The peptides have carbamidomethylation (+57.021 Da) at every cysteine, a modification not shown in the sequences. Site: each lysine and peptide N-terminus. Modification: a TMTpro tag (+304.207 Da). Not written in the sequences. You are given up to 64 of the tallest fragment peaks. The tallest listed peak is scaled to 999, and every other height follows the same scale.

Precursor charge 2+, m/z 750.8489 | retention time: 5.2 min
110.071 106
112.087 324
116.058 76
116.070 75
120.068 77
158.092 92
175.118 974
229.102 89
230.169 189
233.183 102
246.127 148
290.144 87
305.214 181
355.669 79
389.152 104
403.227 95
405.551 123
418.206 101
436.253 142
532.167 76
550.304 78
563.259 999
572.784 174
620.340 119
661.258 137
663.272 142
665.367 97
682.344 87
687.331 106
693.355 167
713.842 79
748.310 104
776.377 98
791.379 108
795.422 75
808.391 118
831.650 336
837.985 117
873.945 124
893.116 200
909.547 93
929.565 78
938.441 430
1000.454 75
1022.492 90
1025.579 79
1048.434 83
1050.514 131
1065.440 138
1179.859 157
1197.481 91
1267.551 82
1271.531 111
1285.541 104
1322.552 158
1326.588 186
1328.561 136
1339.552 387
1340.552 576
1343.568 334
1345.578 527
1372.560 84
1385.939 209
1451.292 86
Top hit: MNCLDCLDR
Estimated confidence: high, 99%
Also possible: none
Modifications: only the fixed ones; Formula: C53[13C]7H102N16[15N]2O20S3; Calculated monoisotopic mass: 1499.6855 Da; Precursor mass error: -1.5 ppm; Source protein: Synaptojanin-2 (SYNJ2, O15056); Protein positions: 384-392; Order not fixed by the main ion series: L4-D5
Fragment matches:
- R-NH3 immonium, 112.087
- y1-NH3, 158.092
- y1, 175.118
- y2, 290.144
- cleaved tag, 305.214
- y3, 403.227
- b1, 436.253
- b2, 550.304
- y4, 563.259
- y5-NH3, 661.258
- a3, 682.344
- y6, 791.379
- b5, 938.441
- y8, 1065.440
- b8, 1326.588

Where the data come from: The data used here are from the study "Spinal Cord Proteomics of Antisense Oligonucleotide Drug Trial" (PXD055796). The sample was taken from Homo sapiens. Recorded for this sample: run type: fraction series; material: spinal cord tissue; extract: high-pH reversed-phase peptide fraction; fraction: 60. Digested with trypsin. Acquired on Orbitrap Astral with HCD.